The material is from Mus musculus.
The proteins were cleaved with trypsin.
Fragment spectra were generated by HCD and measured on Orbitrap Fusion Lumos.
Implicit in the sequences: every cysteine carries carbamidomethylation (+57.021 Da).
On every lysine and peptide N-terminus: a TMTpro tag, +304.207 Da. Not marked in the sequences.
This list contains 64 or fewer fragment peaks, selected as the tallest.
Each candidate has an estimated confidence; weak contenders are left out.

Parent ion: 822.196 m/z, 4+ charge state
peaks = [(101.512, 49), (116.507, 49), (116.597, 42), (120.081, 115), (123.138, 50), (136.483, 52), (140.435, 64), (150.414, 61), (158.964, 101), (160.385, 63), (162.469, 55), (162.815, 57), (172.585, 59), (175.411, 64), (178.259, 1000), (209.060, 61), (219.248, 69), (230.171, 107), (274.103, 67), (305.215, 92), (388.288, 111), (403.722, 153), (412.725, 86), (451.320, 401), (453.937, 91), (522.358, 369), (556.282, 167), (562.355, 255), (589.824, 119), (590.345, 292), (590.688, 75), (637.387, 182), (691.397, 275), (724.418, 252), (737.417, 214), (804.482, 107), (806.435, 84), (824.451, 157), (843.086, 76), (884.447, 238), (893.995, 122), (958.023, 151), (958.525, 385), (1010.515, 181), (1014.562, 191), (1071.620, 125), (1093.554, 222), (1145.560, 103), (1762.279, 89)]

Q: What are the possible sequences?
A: GIDFSADTIEKELLNFCSDAK (0.99)

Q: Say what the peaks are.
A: 451.320: y1, 958.525: y11-NH3++, 522.358: y2, 590.345: b3, 691.397: internal EKE, 562.355: a3, 724.418: y4, 884.447: y5, 1093.554: b8-H2O, 737.417: b4, 1014.562: b13++, 637.387: y3, 1010.515: b7, 824.451: b5, 958.023: b12++, 120.081: immonium F, 804.482: internal IEKE, 1145.560: y7, 305.215: intact tag, 806.435: b5-H2O, 274.103: internal SAD

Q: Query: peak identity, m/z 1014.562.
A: The peak at m/z 1014.562 comes from b13++, that is, the first 13 residues (GIDFSADTIEKEL), charge 2+.

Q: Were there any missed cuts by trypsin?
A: 1 altogether: after K11.

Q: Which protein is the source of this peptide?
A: Cerebral dopamine neurotrophic factor (Cdnf, Q8CC36), residues 55 to 75.

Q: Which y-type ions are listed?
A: y1, y2, y3, y4, y5 and y7.